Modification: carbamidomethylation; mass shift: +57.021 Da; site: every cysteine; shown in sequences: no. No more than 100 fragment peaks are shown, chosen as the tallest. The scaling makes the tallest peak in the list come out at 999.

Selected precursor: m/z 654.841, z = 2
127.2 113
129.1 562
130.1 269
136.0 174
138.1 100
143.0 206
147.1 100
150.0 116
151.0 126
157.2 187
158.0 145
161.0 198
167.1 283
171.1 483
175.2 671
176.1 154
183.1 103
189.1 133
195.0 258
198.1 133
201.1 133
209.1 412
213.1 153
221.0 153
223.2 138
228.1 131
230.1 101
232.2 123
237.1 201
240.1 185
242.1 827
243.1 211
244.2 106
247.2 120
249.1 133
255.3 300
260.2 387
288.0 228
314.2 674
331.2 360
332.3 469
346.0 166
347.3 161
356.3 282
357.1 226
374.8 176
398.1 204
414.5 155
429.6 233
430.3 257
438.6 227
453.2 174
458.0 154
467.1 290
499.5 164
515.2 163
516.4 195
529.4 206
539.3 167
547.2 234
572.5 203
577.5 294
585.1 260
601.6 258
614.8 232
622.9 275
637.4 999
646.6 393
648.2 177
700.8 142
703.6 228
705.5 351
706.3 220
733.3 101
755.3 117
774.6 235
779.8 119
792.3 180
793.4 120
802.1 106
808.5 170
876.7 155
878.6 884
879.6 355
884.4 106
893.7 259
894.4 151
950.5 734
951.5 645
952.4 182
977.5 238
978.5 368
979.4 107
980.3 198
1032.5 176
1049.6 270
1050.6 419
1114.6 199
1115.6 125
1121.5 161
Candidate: TSAVGTSGTAITSR 0.99
Calculated mass: 1307.6681 Da | Backbone bonds with an ion: 5 of 13 | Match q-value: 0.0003 | Species: Mycolicibacterium smegmatis | Neutral mass: 1307.667 Da | Stretches of unproven order: T1-S2, G5-S7, G8-S13
What each peak is: 242.1 (b3-18); 950.5 (y10); 175.2 (y1); 171.1 (b2-18); 260.2 (b3); 705.5 (y7); 1049.6 (y11); 529.4 (y5-18); 157.2 (y1-18); 189.1 (b2); 232.2 (a3)

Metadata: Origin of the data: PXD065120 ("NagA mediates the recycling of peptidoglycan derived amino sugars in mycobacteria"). Sample source (organism): Mycolicibacterium smegmatis. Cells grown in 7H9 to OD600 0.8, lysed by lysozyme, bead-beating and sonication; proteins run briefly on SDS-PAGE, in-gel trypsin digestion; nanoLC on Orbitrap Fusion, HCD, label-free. Conditions of this sample: material: whole cells; medium: Middlebrook 7H9; time: mid-exponential phase (OD600 0.8); genotype: nagA deletion mutant. Cleaved with trypsin. These spectra were measured on Orbitrap Fusion. Fragment masses are of low resolution, good to about 0.5 m/z.